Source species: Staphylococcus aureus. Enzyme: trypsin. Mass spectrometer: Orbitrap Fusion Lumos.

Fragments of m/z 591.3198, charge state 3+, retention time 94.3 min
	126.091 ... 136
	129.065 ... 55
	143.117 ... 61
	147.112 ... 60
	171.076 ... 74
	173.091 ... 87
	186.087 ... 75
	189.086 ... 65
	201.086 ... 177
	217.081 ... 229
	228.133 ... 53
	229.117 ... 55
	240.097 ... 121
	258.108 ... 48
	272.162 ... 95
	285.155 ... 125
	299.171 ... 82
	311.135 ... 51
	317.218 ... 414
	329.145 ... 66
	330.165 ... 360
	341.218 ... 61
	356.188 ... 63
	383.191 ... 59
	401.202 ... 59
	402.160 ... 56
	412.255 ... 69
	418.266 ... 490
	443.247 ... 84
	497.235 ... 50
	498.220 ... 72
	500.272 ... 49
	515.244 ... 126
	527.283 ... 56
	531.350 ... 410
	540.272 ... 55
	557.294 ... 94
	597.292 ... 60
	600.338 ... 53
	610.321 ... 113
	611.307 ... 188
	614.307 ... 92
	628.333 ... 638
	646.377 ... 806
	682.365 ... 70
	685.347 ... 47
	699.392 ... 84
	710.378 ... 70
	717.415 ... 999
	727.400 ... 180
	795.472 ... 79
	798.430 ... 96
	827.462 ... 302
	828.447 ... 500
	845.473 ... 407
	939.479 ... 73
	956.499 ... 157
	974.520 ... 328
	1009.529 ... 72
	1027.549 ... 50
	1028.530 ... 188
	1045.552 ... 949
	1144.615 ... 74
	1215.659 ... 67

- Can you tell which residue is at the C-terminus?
  K, lysine.

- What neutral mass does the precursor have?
  (m/z − 1.00728) × 3 = 1770.938 Da.

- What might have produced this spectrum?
  TDLINAVAEQADLTK[Acetyl]K
Probability: 0.90
Lower-ranked matches: nothing close

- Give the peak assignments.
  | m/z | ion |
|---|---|
| 147.112 | y1 |
| 317.218 | y2 |
| 418.266 | y3 |
| 531.350 | y4 |
| 646.377 | y5 |
| 717.415 | y6 |
| 845.473 | y7 |
| 974.520 | y8 |
| 1045.552 | y9 |
| 1144.615 | y10 |
| 1215.659 | y11 |
| 217.081 | b2 |
| 330.165 | b3 |
| 443.247 | b4 |
| 557.294 | b5 |
| 628.333 | b6 |
| 727.400 | b7 |
| 798.430 | b8 |
| 827.462 | y7-18 |
| 828.447 | y7-17 |
| 956.499 | y8-18 |
| 1027.549 | y9-18 |
| 1028.530 | y9-17 |
| 540.272 | b5-17 |
| 610.321 | b6-18 |
| 611.307 | b6-17 |
| 710.378 | b7-17 |
| 189.086 | a2 |
| 600.338 | a6 |
| 173.091 | internal-AE-28 |
| 186.087 | internal-NA |
| 201.086 | internal-AE |
| 228.133 | internal-IN |
| 229.117 | internal-DL |
| 240.097 | internal-EQ-18 |
| 258.108 | internal-EQ |
| 272.162 | internal-TK[Acetyl] |
| 285.155 | internal-NAV |
| 299.171 | internal-INA |
| 311.135 | internal-AEQ-18 |
| 329.145 | internal-AEQ |
| 341.218 | internal-LIN |
| 401.202 | internal-ADLT |
| 412.255 | internal-LINA |
| 500.272 | internal-DLTK[Acetyl] |
| 126.091 | K(ac)-17 immonium |
| 143.117 | K(ac) immonium |

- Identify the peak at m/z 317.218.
  m/z 317.218 corresponds to y2, i.e. the last 2 residues (KK), charge 1+.